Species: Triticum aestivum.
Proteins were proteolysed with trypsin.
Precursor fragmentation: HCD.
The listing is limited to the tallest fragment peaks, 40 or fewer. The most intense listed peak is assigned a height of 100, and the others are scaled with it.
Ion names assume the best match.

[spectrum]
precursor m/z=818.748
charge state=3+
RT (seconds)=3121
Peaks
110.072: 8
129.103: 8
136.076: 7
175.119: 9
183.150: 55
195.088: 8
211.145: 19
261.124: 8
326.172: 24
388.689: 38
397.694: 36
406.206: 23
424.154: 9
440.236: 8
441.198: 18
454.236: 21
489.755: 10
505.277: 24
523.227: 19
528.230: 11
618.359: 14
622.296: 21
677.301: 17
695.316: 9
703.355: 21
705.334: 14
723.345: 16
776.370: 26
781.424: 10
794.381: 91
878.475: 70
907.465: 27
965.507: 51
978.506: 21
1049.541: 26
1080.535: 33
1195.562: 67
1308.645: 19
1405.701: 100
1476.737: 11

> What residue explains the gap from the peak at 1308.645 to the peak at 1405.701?
The two peaks differ by 97.056; this matches proline (P), residue mass 97.053.

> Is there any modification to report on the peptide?
Modified: yes (deamidation on N15).

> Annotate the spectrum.
m/z 175.119: y1+
m/z 406.206: y4+
m/z 505.277: y5+
m/z 618.359: y6+
m/z 781.424: y7+
m/z 878.475: y8+
m/z 965.507: y9+
m/z 1080.535: y10+
m/z 1195.562: y11+
m/z 1308.645: y12+
m/z 1405.701: y13+
m/z 703.355: y13++
m/z 1476.737: y14+
m/z 195.088: b2+
m/z 424.154: b4+
m/z 523.227: b5+
m/z 622.296: b6+
m/z 723.345: b7+
m/z 794.381: b8+
m/z 397.694: b8++
m/z 907.465: b9+
m/z 454.236: b9++
m/z 978.506: b10+
m/z 489.755: b10++
m/z 1049.541: b11+
m/z 705.334: b7-H2O+
m/z 776.370: b8-H2O+
m/z 388.689: b8-H2O++
m/z 183.150: internal-PI-CO
m/z 211.145: internal-PI
m/z 261.124: internal-PY
m/z 326.172: internal-PID
m/z 441.198: internal-PIDN[+0.9840]
m/z 528.230: internal-PIDN[+0.9840]S
m/z 110.072: immonium H
m/z 136.076: immonium Y

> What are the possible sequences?
GHNDVVTAIAAPIDN[+0.9840]SPYIVSGSR
Reliability: confident

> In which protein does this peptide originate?
Guanine nucleotide-binding protein subunit beta-like protein A (CFC21_008707, A0A9R1DGW6), residues 16 to 39 (other genes whose proteins hold it: 1).

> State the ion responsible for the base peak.
The signal at m/z 1405.701 corresponds to y13+, namely the last 13 residues (PIDNSPYIVSGSR), charge 1+.

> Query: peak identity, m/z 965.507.
m/z 965.507: y9+, the last 9 residues (SPYIVSGSR), charge 1+.